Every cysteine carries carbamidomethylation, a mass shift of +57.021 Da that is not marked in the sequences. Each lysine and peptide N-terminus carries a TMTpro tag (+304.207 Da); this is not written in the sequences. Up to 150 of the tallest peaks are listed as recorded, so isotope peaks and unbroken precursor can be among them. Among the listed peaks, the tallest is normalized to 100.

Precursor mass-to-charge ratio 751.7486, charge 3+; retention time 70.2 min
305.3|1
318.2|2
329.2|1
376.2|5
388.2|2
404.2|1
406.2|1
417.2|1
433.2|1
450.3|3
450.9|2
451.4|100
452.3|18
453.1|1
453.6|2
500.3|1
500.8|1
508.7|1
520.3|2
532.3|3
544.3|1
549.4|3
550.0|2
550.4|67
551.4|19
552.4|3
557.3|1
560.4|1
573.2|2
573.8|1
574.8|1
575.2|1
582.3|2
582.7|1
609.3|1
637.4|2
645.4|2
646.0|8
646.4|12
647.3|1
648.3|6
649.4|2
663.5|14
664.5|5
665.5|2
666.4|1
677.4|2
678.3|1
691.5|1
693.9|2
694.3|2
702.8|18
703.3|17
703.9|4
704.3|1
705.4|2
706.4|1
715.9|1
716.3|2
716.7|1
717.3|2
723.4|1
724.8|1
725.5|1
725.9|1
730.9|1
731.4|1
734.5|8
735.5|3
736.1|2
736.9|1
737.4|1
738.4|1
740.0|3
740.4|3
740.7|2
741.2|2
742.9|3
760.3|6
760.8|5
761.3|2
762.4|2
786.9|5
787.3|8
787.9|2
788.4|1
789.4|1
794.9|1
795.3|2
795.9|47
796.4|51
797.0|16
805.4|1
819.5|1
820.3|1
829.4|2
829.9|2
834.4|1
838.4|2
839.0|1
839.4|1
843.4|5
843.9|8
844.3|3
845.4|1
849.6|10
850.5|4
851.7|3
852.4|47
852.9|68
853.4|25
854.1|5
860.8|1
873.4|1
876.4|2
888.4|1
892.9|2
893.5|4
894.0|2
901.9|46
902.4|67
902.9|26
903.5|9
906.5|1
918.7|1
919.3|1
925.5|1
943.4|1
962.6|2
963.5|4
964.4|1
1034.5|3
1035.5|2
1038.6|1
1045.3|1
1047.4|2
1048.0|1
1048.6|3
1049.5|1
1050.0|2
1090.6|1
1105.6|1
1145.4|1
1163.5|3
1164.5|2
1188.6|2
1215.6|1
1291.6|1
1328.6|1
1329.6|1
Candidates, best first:
- AGSGAGGGGSAEQLDALVK [99%]
Formula: C83[13C]14H163N23[15N]4O33 | Calculated mass: 2252.2258 Da | Source protein: Glutaredoxin-related protein 5, mitochondrial (GLRX5, Q86SX6) | Taxon: Homo sapiens
Explained peaks: 376.2 -> b1 | 451.4 -> y1 | 452.3 -> y1 iso1 | 550.4 -> y2 | 551.4 -> y2 iso1 | 646.0 -> y9 2+ | 648.3 -> b5 | 649.4 -> b5 iso1 | 663.5 -> y3 | 664.5 -> y3 iso1 | 677.4 -> a6 | 693.9 -> b14-H2O 2+ | 702.8 -> b14 2+ | 705.4 -> b6 | 706.4 -> b6 iso1 | 734.5 -> y4 | 735.5 -> y4 iso1 | 762.4 -> b7 | 786.9 -> b16-H2O 2+ | 795.9 -> b16 2+ | 843.9 -> b17-H2O 2+ or b17-NH3 2+ | 849.6 -> y5 | 850.5 -> y5 iso1 | 852.9 -> b17 2+ | 876.4 -> b9 | 902.4 -> b18 2+ | 962.6 -> y6 | 963.5 -> b10 | 964.4 -> b10 iso1 | 1034.5 -> b11 | 1035.5 -> b11 iso1 | 1163.5 -> b12 | 1164.5 -> b12 iso1

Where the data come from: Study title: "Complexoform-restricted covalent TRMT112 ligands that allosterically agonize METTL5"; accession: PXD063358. The sample derives from Homo sapiens. Sample details: strain: Ramos; material: cells; extract: streptavidin enrichment of probe-labelled proteins (protein-directed ABPP); method: TMT multiplex, MS3, Orbitrap; multiplexed conditions: DMSO or competitors FWG-1A, FWG-1B, FWG-2A, FWG-2B (50 µM, 3 h) followed by alkyne probes FWG-3A, FWG-3B, FWG-4A, FWG-4B (10 µM, 1 h); fraction: 06. Protein cleavage by trypsin. For these spectra the fragmentation method was CID. Expect fragment mass errors of up to 0.5 m/z.